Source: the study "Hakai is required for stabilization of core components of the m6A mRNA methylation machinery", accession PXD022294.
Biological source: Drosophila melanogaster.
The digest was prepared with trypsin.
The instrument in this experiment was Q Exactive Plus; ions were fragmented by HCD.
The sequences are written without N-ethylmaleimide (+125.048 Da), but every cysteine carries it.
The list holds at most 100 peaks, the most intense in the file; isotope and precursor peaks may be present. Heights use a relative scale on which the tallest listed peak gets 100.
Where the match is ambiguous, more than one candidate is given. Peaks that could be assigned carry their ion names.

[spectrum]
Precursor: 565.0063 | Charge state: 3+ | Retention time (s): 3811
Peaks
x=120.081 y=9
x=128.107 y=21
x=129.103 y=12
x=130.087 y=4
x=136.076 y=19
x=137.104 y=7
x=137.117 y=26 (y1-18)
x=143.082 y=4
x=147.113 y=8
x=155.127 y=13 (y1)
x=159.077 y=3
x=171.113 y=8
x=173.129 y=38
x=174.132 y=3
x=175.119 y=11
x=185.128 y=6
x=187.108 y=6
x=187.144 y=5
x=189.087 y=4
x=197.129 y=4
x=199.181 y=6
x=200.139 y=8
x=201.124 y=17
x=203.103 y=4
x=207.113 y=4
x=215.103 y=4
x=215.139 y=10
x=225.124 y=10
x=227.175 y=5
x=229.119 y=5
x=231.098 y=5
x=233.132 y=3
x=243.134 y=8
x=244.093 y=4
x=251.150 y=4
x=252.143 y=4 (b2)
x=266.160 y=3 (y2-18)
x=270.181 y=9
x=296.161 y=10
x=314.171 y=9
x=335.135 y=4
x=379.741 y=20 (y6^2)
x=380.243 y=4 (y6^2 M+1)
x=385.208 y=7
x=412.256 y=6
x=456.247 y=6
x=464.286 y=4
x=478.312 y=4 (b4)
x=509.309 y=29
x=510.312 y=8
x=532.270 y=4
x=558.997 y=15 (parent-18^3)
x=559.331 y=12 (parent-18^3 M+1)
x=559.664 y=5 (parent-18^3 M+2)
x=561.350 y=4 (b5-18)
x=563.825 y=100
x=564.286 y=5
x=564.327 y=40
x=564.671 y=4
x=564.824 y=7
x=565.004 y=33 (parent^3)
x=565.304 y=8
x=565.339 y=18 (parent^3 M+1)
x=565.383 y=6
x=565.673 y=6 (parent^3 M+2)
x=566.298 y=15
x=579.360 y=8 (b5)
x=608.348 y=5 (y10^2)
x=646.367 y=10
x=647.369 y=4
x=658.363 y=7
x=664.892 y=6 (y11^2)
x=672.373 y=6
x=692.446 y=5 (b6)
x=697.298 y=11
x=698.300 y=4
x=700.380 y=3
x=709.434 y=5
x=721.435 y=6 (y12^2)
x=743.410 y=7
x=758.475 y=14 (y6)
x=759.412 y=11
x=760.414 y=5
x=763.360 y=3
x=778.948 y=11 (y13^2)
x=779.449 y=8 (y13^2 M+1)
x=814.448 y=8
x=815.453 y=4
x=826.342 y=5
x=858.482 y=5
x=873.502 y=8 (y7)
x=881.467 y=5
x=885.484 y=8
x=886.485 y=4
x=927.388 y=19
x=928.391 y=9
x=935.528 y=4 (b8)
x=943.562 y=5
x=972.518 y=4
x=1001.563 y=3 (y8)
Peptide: K[Label:13C(6)15N(2)]DIITIQDPQK[Label:13C(6)15N(2)]LEK[Label:13C(6)15N(2)]
Confidence in the match: 99%
Modified residues: a heavy SILAC label on K1, a heavy SILAC label on K11 and a heavy SILAC label on K14
Monoisotopic mass: 1691.9884 Da
Precursor error: +5.1 ppm
Explained intensity: 26%
Cleavages seen: 9 of 13
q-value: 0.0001
Taxon: Drosophila melanogaster
Residues the ladder does not order: P9-E13